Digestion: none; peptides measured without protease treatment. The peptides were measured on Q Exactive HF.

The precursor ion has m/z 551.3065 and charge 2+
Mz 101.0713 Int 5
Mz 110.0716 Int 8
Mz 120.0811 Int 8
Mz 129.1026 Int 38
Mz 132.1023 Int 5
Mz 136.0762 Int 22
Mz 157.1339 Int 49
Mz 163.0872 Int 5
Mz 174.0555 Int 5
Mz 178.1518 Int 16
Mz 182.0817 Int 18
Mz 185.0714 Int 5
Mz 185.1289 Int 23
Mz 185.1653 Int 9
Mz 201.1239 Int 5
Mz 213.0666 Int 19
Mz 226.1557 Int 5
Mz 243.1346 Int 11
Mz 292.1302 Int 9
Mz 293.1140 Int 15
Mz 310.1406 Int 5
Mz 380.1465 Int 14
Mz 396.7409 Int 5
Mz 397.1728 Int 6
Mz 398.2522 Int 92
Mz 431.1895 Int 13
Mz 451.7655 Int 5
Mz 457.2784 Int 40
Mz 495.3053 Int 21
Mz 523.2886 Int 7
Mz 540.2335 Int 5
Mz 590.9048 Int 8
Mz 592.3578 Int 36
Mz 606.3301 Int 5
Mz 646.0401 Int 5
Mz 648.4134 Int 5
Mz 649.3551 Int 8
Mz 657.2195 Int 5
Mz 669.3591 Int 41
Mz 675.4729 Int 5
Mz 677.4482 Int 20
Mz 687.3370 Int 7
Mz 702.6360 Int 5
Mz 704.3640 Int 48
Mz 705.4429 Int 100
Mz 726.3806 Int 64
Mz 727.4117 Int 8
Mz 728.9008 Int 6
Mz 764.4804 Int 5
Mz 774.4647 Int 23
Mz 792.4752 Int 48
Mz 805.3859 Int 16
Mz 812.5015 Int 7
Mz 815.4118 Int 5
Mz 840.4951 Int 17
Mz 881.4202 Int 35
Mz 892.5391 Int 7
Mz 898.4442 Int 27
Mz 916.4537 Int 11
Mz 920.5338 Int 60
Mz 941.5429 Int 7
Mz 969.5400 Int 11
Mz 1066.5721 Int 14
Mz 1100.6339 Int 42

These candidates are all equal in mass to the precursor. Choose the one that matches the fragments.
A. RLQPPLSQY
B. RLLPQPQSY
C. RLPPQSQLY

Option: A; peptide: RLQPPLSQY. Compare the matched b and y ions: 11 for A, 4 for B and 3 for C.

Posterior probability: 99%
Annotation:
- 705.4429: b6
- 398.2522: b3
- 920.5338: b8
- 792.4752: b7
- 704.3640: y6
- 592.3578: b5
- 774.4647: b7-H2O
- 136.0762: imm(Y)
- 495.3053: b4
- 677.4482: a6
- 182.0817: y1
- 293.1140: y2-NH3
- 380.1465: y3-NH3
- 292.1302: y2-H2O
- 523.2886: int(PPLSQ)
- 687.3370: y6-NH3
- 892.5391: a8
- 397.1728: y3
- 396.7409: b7++
- 201.1239: int(LS)
- 764.4804: a7
- 310.1406: y2
- 451.7655: b8-H2O++
- 101.0713: imm(Q)